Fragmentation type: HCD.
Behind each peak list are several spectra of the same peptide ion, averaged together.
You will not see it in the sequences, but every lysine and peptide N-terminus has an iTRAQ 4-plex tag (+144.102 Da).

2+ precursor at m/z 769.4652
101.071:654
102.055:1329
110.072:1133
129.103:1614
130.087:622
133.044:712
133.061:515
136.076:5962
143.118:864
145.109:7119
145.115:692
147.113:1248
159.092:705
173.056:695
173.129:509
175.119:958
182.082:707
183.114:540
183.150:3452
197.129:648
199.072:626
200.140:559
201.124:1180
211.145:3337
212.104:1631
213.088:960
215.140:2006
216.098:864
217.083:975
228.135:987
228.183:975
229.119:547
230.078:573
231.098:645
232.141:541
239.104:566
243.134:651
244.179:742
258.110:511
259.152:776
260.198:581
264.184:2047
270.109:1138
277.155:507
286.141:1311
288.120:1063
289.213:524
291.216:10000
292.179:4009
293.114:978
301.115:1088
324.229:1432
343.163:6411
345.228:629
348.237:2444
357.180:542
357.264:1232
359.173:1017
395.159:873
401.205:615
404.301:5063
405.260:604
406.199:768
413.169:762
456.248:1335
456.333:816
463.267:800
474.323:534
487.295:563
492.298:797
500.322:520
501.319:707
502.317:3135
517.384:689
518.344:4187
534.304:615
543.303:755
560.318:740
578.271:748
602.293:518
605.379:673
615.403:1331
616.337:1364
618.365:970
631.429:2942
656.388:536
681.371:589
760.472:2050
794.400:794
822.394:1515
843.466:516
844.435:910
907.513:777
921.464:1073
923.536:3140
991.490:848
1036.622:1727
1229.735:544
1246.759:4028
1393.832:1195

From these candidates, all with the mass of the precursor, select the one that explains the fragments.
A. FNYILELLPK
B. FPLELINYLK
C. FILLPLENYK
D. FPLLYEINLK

The answer is D, FPLLYEINLK. b and y ions matched: 3 for A, 6 for B, 7 for C and 12 for D.

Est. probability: 99%
Labelled peaks: y1 (291.216); y2 (404.301); y3 (518.344); y4 (631.429); y5 (760.472); y6 (923.536); y7 (1036.622); y9 (1246.759); b1 (292.179); b3 (502.317); b4 (615.403); b6 (907.513); y3-NH3 (501.319); a1 (264.184); a3 (474.323); internal PLL (324.229); internal EIN (357.180); internal LYE (406.199); internal PLLY (487.295); internal PLLYE (616.337); immonium E (102.055); immonium Y (136.076); cleaved tag (145.109)